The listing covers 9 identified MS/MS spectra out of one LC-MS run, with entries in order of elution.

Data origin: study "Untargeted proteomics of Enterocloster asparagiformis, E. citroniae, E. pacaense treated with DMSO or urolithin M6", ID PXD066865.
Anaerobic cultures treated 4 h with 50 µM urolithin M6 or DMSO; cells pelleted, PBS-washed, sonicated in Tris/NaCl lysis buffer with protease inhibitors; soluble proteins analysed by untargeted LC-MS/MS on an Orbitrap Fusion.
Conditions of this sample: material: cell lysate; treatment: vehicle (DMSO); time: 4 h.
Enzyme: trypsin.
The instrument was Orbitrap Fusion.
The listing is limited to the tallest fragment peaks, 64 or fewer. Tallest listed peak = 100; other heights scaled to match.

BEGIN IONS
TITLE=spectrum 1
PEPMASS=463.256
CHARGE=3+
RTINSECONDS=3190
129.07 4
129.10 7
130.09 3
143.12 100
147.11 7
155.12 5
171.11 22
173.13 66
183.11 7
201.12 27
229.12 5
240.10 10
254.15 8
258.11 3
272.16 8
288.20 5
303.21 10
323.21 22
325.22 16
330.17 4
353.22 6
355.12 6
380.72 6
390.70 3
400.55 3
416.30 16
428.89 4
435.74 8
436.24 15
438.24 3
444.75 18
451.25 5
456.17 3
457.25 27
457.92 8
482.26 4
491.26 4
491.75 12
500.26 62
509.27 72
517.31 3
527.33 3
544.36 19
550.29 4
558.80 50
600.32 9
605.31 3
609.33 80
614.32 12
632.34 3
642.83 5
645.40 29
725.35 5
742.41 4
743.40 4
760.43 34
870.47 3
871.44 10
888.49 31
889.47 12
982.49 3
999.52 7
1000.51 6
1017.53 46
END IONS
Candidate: GLTVEQDTQLRK (prob. 99%)
Calculated monoisotopic mass: 1386.7467 Da; Backbone bonds with an ion: 10 of 11
Labelled peaks: 147.11 = y1; 303.21 = y2; 416.30 = y3; 544.36 = y4; 645.40 = y5; 323.21 = y5^2; 760.43 = y6; 380.72 = y6^2; 888.49 = y7; 444.75 = y7^2; 1017.53 = y8; 509.27 = y8^2; 558.80 = y9^2; 609.33 = y10^2; 171.11 = b2; 272.16 = b3; 129.10 = y1-18; 130.09 = y1-17; 527.33 = y4-17; 743.40 = y6-17; 870.47 = y7-18; 435.74 = y7-18^2; 436.24 = y7-17^2; 999.52 = y8-18; 1000.51 = y8-17; 550.29 = y9-17^2; 600.32 = y10-18^2; 254.15 = b3-18; 353.22 = b4-18; 482.26 = b5-18; 725.35 = b7-18; 143.12 = a2; 457.25 = parent-18^3; 173.13 = TV-28 internal; 183.11 = TV-18 internal; 201.12 = TV internal; 229.12 = VE internal; 240.10 = EQ-18 internal; 258.11 = EQ internal; 330.17 = TVE internal

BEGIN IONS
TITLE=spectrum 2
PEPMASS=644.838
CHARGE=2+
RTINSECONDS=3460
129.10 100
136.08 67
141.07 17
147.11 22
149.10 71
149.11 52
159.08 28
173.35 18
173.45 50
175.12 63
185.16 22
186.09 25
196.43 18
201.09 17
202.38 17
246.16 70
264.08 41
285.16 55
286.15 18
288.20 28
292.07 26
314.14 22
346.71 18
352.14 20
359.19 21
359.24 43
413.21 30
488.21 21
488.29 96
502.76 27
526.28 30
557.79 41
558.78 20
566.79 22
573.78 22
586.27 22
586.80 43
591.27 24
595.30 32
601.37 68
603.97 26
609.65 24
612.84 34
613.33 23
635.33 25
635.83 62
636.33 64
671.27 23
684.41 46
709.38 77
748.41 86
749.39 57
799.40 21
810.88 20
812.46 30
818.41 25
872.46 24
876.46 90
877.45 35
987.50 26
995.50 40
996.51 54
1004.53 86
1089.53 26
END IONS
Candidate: VGQQQM(ox)IEIAR (prob. 99%)
Calculated monoisotopic mass: 1287.6605 Da; Backbone bonds with an ion: 10 of 10; Protein match: Sugar ABC transporter ATP-binding protein (WMQ36_02015, A0ABV1D022)
Labelled peaks: 175.12 = y1; 246.16 = y2; 359.24 = y3; 488.29 = y4; 601.37 = y5; 748.41 = y6; 876.46 = y7; 1004.53 = y8; 502.76 = y8^2; 566.79 = y9^2; 595.30 = y10^2; 285.16 = b3; 413.21 = b4; 812.46 = y7-64; 987.50 = y8-17; 557.79 = y9-18^2; 586.80 = y10-17^2; 129.10 = a2; 612.84 = parent-64^2; 635.83 = parent-18^2; 636.33 = parent-17^2; 186.09 = GQ internal

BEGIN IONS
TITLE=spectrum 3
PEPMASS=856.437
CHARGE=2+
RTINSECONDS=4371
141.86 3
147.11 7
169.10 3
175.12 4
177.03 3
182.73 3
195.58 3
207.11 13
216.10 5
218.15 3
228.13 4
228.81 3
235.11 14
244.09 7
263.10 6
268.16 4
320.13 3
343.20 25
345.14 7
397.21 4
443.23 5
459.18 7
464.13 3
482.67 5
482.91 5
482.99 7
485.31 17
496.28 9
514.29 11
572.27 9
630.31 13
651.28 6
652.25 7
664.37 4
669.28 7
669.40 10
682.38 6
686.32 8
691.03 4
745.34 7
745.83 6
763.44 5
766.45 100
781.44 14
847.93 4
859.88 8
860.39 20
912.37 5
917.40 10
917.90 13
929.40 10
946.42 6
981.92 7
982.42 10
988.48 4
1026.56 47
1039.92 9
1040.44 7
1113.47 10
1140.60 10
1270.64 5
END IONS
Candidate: LNTNENPYPPSPGAIK (prob. 99%)
Calculated monoisotopic mass: 1710.8577 Da; Backbone bonds with an ion: 8 of 15; Protein match: Histidinol-phosphate aminotransferase (hisC, A0ABV1DFH5)
Labelled peaks: 147.11 = y1; 485.31 = y5; 669.40 = y7; 766.45 = y8; 1026.56 = y10; 1140.60 = y11; 228.13 = b2; 443.23 = b4; 572.27 = b5; 686.32 = b6; 946.42 = b8; 669.28 = b6-17; 929.40 = b8-17; 847.93 = parent-17^2; 216.10 = NT internal; 244.09 = NE internal; 345.14 = TNE internal; 459.18 = NTNE internal

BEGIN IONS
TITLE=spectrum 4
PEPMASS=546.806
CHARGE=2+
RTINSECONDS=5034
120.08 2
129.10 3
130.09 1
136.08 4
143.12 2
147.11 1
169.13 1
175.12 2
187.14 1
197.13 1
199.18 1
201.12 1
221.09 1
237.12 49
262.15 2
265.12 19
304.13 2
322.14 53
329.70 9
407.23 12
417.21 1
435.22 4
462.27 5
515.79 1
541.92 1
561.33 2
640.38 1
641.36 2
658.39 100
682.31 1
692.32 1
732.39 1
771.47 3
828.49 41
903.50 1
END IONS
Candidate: TYGLPVTVSR (prob. 99%)
Calculated monoisotopic mass: 1091.5975 Da; Backbone bonds with an ion: 8 of 9
Labelled peaks: 175.12 = y1; 262.15 = y2; 462.27 = y4; 561.33 = y5; 658.39 = y6; 329.70 = y6^2; 771.47 = y7; 828.49 = y8; 265.12 = b2; 322.14 = b3; 435.22 = b4; 732.39 = b7; 640.38 = y6-18; 641.36 = y6-17; 304.13 = b3-18; 417.21 = b4-18; 237.12 = a2; 407.23 = a4; 169.13 = PV-28 internal; 197.13 = PV internal; 201.12 = VT internal; 221.09 = YG internal; 136.08 = imm(Y)

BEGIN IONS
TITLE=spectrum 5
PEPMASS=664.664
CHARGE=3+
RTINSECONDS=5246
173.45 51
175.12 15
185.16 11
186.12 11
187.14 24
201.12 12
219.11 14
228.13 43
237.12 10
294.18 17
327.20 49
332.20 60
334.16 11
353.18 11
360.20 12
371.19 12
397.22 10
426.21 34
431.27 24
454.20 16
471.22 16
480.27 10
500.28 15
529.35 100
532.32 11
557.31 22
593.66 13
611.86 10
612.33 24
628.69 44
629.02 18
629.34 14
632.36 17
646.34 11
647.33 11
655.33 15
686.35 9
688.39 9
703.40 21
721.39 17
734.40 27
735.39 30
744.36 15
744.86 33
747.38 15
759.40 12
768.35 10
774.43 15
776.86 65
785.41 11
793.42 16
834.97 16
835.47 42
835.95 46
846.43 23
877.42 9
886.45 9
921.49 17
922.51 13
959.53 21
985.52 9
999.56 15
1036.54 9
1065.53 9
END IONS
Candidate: LNVLPM(ox)DQGSM(ox)AATIEAAK (prob. 90%)
Calculated monoisotopic mass: 1990.9704 Da; Backbone bonds with an ion: 7 of 18
Labelled peaks: 632.36 = y6; 703.40 = y7; 774.43 = y8; 1065.53 = y11; 776.86 = y15^2; 228.13 = b2; 327.20 = b3; 201.12 = y2-17; 744.86 = y15-64^2

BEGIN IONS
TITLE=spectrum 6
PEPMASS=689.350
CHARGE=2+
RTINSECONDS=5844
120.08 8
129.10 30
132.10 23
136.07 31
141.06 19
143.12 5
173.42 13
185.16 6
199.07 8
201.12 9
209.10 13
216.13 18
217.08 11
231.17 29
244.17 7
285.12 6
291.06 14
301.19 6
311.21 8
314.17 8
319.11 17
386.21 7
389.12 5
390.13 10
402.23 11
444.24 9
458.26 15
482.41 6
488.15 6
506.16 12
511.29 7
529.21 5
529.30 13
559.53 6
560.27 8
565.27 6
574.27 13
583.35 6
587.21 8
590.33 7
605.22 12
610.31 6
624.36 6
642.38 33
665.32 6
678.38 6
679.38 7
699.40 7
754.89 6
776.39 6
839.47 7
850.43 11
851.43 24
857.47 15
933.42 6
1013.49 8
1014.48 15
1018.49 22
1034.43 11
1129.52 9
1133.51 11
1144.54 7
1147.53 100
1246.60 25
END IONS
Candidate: SKIEALGGTC[+58.0055]EVI (prob. 90%)
Labelled peaks: 132.10 = y1; 231.17 = y2; 216.13 = b2; 458.26 = b4; 529.30 = b5; 642.38 = b6; 699.40 = b7; 857.47 = b9; 1018.49 = b10; 1147.53 = b11; 574.27 = b11^2; 1246.60 = b12; 311.21 = b3-18; 511.29 = b5-18; 839.47 = b9-18; 1129.52 = b11-18; 565.27 = b11-18^2; 291.06 = C[+58.0055]E internal; 314.17 = IEA internal; 390.13 = C[+58.0055]EV internal

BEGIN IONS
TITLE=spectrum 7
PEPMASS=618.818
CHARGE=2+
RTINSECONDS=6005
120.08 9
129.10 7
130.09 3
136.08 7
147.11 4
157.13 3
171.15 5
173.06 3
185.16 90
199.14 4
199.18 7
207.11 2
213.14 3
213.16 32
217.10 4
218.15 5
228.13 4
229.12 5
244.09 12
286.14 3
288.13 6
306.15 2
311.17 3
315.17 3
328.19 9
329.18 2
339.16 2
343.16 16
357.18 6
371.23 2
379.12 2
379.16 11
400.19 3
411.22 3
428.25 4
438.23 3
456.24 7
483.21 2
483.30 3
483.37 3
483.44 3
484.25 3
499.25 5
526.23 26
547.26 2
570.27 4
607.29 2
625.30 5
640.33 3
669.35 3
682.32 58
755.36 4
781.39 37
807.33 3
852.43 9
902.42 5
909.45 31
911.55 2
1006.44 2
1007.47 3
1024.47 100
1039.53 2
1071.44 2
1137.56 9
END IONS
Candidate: VLDGAVGVFC[+58.0055]AK (prob. 90%)
Labelled peaks: 147.11 = y1; 218.15 = y2; 379.16 = y3; 526.23 = y4; 625.30 = y5; 682.32 = y6; 781.39 = y7; 852.43 = y8; 909.45 = y9; 1024.47 = y10; 1137.56 = y11; 213.16 = b2; 328.19 = b3; 456.24 = b5; 129.10 = y1-18; 130.09 = y1-17; 438.23 = b5-18; 185.16 = a2; 428.25 = a5; 173.06 = DG internal; 228.13 = GAV internal; 229.12 = LD internal; 244.09 = DGA internal; 286.14 = LDG internal; 343.16 = DGAV internal; 357.18 = LDGA internal; 120.08 = imm(F)

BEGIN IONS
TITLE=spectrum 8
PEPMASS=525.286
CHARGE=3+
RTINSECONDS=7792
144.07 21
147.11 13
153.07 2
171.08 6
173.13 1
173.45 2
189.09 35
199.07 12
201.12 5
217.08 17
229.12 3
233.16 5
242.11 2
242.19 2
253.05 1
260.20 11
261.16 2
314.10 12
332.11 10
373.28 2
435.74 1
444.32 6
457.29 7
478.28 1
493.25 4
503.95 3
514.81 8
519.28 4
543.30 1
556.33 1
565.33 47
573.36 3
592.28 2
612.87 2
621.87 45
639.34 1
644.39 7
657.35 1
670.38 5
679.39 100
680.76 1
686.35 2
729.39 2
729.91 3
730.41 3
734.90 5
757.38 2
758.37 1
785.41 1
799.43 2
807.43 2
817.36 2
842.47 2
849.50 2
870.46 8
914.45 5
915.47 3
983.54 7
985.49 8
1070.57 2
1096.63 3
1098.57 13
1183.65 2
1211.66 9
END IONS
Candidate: DTDLTDRIAEALLK (prob. 99%)
Calculated monoisotopic mass: 1572.8359 Da; Backbone bonds with an ion: 12 of 13; Protein match: Iron-containing alcohol dehydrogenase (WMQ36_20105, A0ABV1DC71)
Labelled peaks: 147.11 = y1; 260.20 = y2; 373.28 = y3; 444.32 = y4; 573.36 = y5; 644.39 = y6; 457.29 = y8^2; 514.81 = y9^2; 565.33 = y10^2; 621.87 = y11^2; 679.39 = y12^2; 729.91 = y13^2; 217.08 = b2; 332.11 = b3; 242.19 = y2-18; 556.33 = y5-17; 612.87 = y11-18^2; 670.38 = y12-18^2; 199.07 = b2-18; 314.10 = b3-18; 592.28 = b11-18^2; 189.09 = a2; 519.28 = parent-18^3; 201.12 = DL-28 internal; 229.12 = DL internal; 730.41 = y13^2 13C

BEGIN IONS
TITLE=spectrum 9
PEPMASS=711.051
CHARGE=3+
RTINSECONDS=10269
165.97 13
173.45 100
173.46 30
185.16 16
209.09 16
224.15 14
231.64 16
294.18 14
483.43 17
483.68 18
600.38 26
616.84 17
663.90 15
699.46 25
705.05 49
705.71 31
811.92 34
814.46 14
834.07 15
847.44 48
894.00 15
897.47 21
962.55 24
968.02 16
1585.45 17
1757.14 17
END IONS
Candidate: QPLVATETSDKFDVLVNVR (prob. 90%)
Calculated monoisotopic mass: 2130.1321 Da; Backbone bonds with an ion: 5 of 18; Protein match: Small ribosomal subunit protein uS9 (rpsI, C0CVE1)
Labelled peaks: 600.38 = y5; 699.46 = y6; 814.46 = y7; 811.92 = y14^2; 847.44 = y15^2; 209.09 = b2-17; 705.05 = parent-18^3